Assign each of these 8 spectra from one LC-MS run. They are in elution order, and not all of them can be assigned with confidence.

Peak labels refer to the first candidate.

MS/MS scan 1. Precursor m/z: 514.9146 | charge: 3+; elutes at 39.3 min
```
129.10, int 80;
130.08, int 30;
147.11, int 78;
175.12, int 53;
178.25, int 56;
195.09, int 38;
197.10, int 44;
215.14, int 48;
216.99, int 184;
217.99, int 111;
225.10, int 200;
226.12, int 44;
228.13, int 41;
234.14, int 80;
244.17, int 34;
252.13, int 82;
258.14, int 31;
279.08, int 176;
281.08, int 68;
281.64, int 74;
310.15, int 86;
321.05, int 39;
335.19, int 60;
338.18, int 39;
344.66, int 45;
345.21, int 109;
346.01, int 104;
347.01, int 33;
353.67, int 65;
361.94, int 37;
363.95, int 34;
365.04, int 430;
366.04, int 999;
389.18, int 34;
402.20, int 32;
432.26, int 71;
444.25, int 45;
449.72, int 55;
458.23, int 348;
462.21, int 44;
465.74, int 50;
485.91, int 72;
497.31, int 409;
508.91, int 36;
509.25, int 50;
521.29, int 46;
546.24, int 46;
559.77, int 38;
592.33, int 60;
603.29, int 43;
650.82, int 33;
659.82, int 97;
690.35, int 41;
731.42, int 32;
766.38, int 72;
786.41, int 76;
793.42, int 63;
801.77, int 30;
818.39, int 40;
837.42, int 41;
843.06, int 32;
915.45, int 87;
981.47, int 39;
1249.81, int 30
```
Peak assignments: b2 225.10, y13^2 659.82, b6^2 310.15, y1-H2O 129.10, y2 234.14, y1 147.11, b5^2 281.64, y14^3 485.91, y7 766.38, b7^2 353.67, y6 592.33, y3 335.19, precursor-H2O^3 M+1 509.25, b11-H2O^2 546.24, y5 521.29, b7-H2O^2 344.66, a2 197.10, y12^2 603.29, y8 837.42, y10 981.47, b3 338.18, y11^2 559.77, precursor-H2O^3 508.91, b8^2 389.18, y13-H2O^2 650.82, internal-ASV 258.14, y1-NH3 130.08
Suggested sequence: SHISHGSAC[+71.0371]ASVTSK
Posterior probability: 90%

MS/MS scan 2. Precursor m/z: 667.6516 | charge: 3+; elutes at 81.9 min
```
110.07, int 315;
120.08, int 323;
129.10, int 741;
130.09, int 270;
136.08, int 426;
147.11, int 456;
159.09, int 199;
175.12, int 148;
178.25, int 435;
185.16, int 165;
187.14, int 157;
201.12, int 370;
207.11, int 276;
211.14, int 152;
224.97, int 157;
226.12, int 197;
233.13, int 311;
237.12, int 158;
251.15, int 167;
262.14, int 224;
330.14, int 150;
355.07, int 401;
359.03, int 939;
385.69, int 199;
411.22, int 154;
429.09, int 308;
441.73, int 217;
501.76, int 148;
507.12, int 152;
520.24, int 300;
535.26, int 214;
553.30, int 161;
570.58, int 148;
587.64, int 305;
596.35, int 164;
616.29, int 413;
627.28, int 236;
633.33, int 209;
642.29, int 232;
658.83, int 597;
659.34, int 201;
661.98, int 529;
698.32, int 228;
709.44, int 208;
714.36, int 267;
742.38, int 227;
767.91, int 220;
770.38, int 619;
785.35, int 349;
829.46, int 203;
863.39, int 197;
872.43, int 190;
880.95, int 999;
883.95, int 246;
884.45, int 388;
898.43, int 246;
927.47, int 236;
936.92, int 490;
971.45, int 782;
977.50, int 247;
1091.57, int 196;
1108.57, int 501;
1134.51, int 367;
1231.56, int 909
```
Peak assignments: y10 1231.56, y8 971.45, y1-H2O 129.10, b6 770.38, precursor-NH3^3 661.98, y15^2 936.92, y1 147.11, immonium Y 136.08, y10^2 616.29, y9 1134.51, y6 785.35, immonium F 120.08, immonium H 110.07, b4 520.24, y1-NH3 130.09, y5 698.32, y2 262.14, y4 535.26, b5 633.33, immonium W 159.09, b6^2 385.69, y14^2 863.39
Suggested sequence: KFEDIHPYSVSYSWDK
Posterior probability: 99%
Mods: none
Theoretical neutral mass: 1999.9316 Da
Precursor error: +0.7 ppm

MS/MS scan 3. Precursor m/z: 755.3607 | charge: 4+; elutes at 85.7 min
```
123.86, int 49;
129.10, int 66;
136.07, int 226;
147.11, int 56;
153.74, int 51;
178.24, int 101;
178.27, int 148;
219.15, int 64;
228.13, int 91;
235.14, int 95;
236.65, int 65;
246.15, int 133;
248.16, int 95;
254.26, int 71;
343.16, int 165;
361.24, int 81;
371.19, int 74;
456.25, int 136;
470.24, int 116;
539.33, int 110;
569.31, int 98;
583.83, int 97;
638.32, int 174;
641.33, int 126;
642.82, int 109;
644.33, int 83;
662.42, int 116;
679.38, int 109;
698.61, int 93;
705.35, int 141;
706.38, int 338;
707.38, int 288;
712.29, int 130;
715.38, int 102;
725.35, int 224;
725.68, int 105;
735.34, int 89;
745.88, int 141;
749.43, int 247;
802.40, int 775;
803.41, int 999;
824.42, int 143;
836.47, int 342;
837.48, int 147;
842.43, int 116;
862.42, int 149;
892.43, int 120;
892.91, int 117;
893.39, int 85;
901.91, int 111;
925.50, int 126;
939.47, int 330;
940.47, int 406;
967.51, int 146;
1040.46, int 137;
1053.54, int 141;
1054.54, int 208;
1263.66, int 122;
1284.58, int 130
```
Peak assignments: y8 836.47, y7 749.43, immonium Y 136.07, b7 725.35, y10 1054.54, b6 638.32, y9 967.51, b8 824.42, b17-H2O^2 892.43, b17-NH3^2 892.91, y6 662.42, y2 248.16, y1-H2O 129.10, y1 147.11
Suggested sequence: RD[Dehydrated]GVLDSVTDQDSKDSTYSMSSTLSLTK
Posterior probability: 15%
Runners-up: RDGVLD[Dehydrated]SVTDQDSKDSTYSMSSTLSLTK (prob. 15%)
Too few site-determining ions to place the modification firmly.

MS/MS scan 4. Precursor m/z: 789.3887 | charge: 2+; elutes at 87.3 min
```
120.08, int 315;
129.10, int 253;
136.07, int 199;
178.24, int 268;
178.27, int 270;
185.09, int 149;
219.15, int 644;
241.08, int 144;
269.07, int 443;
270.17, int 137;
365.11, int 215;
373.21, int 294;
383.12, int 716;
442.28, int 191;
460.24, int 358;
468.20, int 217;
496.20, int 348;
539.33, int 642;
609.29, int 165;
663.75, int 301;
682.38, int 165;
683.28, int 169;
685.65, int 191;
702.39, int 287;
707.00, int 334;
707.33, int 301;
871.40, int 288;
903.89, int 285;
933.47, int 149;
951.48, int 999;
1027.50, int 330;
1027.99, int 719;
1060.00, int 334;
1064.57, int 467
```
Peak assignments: y8 951.48, y9 1064.57, y4 460.24, b5-H2O 496.20, y1-H2O 129.10, immonium Y 136.07, b6-H2O 609.29, y8-H2O 933.47, b2 185.09
Suggested sequence: SPVDDIYQLSTDPK
Posterior probability: 80%

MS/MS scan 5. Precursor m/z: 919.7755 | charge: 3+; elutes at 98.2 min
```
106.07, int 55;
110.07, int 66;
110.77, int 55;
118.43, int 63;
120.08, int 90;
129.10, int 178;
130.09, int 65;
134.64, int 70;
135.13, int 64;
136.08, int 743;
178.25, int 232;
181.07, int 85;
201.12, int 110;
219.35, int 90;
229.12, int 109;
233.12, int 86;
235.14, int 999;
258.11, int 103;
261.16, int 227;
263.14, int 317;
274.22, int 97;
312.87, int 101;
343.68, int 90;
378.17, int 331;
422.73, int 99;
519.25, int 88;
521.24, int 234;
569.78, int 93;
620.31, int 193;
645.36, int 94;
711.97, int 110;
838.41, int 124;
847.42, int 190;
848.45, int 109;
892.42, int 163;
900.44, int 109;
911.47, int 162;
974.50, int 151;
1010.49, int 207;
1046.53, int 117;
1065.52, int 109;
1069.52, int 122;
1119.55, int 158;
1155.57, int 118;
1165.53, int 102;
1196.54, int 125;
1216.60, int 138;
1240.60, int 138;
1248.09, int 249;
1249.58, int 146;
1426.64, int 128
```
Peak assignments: a2 235.14, immonium Y 136.08, b3 378.17, b2 263.14, y23^2 1248.09, y4 521.24, y2 261.16, y8 1010.49, y5 620.31, y7 847.42, y1-H2O 129.10, y15^2 892.42, y20^2 1119.55, b10 974.50, y12 1426.64, b20^2 1069.52, internal-IS 201.12, internal-N[Deamidated]AA 258.11, y1-NH3 130.09
Suggested sequence: YVN[Deamidated]AATGKPAPM[Oxidation]ISDDVYNIVMENK
Posterior probability: 90%
Mods: deamidation on N3 and oxidation on M12
Theoretical neutral mass: 2756.3037 Da
Precursor error: +0.3 ppm

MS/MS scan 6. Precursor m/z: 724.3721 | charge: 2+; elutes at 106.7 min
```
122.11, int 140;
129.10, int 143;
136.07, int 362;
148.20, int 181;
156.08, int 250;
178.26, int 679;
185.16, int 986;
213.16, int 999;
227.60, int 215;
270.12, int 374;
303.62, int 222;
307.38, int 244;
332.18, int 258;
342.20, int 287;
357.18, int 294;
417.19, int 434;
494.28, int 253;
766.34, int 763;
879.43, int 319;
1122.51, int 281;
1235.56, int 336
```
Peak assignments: b2 213.16, a2 185.16, y5 766.34, y3 417.19, y2 270.12, immonium Y 136.07, y9 1235.56, y6 879.43, internal-LDQ 357.18, y8 1122.51, y1 156.08
Suggested sequence: VLLDQIYWFNH
Posterior probability: 99%
Mods: none
Theoretical neutral mass: 1446.7296 Da
Precursor error: +0.0 ppm

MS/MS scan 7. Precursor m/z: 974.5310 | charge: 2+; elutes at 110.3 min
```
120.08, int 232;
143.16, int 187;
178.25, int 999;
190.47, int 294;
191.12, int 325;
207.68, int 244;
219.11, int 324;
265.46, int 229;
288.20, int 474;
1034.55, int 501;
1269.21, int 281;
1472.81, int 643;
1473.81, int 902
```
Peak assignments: y14 M+1 1473.81, y14 1472.81, y10 1034.55, y2 288.20, a2 191.12, b2 219.11, immonium F 120.08
Suggested sequence: AFVASPELVTAFAIAGDLR
Posterior probability: 60%

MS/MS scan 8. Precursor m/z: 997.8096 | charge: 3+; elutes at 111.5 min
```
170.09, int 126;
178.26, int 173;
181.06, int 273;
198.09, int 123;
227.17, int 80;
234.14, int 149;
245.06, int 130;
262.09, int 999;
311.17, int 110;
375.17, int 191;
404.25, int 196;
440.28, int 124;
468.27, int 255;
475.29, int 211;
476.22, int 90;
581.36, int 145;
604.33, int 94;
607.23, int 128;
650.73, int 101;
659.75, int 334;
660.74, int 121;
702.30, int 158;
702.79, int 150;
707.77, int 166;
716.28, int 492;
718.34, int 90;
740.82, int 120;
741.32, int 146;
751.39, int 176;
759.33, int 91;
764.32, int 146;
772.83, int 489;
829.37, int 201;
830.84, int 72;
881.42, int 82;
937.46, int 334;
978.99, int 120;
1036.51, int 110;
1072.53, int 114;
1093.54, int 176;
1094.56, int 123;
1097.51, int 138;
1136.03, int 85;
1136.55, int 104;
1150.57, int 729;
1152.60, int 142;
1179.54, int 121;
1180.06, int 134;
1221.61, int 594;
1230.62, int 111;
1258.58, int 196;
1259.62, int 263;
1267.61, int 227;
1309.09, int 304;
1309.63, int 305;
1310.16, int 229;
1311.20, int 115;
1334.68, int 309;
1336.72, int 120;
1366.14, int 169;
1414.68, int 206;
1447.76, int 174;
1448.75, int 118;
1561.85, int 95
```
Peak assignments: b2 262.09, y12 1150.57, y13 1221.61, y9 937.46, y14 1334.68, y5 475.29, y25^2 1258.58, y4 404.25, b3 375.17, y7 751.39, y11 1093.54, y15 1447.76, y2 234.14, b2-NH3 245.06, b2-CH4SO 198.09, b3-CH4SO 311.17, y20^2 1036.51, y6 604.33, b4 476.22, y22^2 1136.03
Suggested sequence: NM[Oxidation]ITGTSQADC[Propionamide]AILIIAGGVGEFEAGISK with a calcium ion in place of two protons (+37.947 Da); the site is not settled
Posterior probability: 40%

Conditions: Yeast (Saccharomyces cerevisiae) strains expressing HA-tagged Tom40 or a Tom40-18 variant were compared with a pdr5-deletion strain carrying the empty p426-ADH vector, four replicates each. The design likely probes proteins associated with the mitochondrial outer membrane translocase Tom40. Experimental condition: organism: Saccharomyces cerevisiae. The peptides come from proteins digested with trypsin. Acquired with HCD fragmentation.